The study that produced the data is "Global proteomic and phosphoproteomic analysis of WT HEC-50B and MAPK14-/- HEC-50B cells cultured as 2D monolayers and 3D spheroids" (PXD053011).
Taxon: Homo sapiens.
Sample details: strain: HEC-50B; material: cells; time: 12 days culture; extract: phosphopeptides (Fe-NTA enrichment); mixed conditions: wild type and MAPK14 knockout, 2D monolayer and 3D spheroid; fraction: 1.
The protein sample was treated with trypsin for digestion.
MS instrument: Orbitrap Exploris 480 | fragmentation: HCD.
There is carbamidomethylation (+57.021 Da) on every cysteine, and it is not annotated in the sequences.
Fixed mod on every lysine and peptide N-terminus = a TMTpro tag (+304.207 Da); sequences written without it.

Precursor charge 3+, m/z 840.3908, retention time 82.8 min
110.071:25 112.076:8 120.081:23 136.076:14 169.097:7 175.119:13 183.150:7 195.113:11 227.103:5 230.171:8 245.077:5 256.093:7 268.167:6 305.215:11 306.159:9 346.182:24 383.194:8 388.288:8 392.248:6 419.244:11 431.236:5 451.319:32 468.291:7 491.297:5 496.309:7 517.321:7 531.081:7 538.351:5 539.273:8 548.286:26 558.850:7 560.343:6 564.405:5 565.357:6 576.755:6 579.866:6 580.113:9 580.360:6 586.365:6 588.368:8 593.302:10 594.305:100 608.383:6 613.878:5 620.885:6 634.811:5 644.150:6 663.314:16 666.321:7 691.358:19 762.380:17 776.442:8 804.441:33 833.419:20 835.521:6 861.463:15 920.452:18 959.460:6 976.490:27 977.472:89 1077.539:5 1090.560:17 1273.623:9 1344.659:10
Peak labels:
  175.119 y1
  245.077 int. DE
  268.167 int. PLG
  305.215 tag ion
  306.159 y2
  383.194 int. DPLG
  392.248 b1
  419.244 y3
  548.286 y4
  594.305 b3
  663.314 y5
  691.358 b4
  762.380 y6
  776.442 a5
  804.441 b5
  833.419 y7
  861.463 b6
  920.452 y8
  959.460 y9-H2O
  976.490 b7
  977.472 y9
  1077.539 b8
  1090.560 y10
  1273.623 y12-H3PO4
  1344.659 y13-H3PO4
Call: SSDPLGDTAS(+79.97)NLGSAVDELMR
Confidence in the match: confident, 99%
PTMs: phosphorylation on S10; Chemical formula: C94[13C]7H169N26[15N]2O42PS; Bonds covered: 17 of 20; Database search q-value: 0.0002; Protein match: E3 ubiquitin-protein ligase HUWE1 (HUWE1, Q7Z6Z7); Neutral mass: 2518.151 Da; Stretches of unproven order: S2-D3, A9-N11